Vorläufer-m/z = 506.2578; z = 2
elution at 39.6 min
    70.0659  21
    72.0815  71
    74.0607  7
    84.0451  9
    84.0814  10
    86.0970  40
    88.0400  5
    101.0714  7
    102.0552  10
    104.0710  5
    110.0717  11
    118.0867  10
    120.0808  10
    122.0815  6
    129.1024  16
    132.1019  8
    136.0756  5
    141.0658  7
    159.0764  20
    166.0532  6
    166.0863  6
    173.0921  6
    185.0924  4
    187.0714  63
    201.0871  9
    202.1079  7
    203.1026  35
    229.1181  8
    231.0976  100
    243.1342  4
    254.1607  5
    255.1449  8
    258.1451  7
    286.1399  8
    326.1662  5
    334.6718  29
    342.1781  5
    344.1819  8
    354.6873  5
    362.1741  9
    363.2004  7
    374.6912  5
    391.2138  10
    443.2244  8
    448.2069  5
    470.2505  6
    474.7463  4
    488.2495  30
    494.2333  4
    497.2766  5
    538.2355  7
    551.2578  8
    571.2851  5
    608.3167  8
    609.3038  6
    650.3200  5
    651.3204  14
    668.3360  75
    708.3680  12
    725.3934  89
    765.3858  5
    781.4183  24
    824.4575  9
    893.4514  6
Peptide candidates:
1) TELPQTSHV, probability 99%
Formula: C43H70N12O16
Calculated monoisotopic mass: 1010.5033 Da
Error: -2.2 ppm
Bond coverage: 7 of 8
Observed mass: 1010.501 Da
Annotated peaks: 231.0976 = b2, 668.3360 = y6, 72.0815 = immonium V, 86.0970 = immonium L/I, 203.1026 = a2, 334.6718 = y6^2, 781.4183 = y7, 70.0659 = immonium P, 110.0717 = immonium H, 118.0867 = y1, 391.2138 = y7^2, 102.0552 = immonium E, 84.0451 = immonium E-18, 443.2244 = y4, 344.1819 = b3, 255.1449 = y2, 551.2578 = PQTSH internal, 74.0607 = a1, 101.0714 = immonium Q, 650.3200 = y6-18, 342.1781 = y3, 571.2851 = y5, 243.1342 = EL internal
Probable co-eluting peptide: GEVPRPEQV/2 at m/z 505.77, with 187.0714 = b2, 286.1399 = b3, 725.3934 = y6, 765.3858 = b7, 824.4575 = y7, 893.4514 = b8

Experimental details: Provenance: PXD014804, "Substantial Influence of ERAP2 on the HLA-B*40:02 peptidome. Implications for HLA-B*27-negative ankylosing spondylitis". Organism of origin: Homo sapiens. Digestion enzyme: none used. The peptide ions were fragmented by HCD; the mass spectrometer was Q Exactive.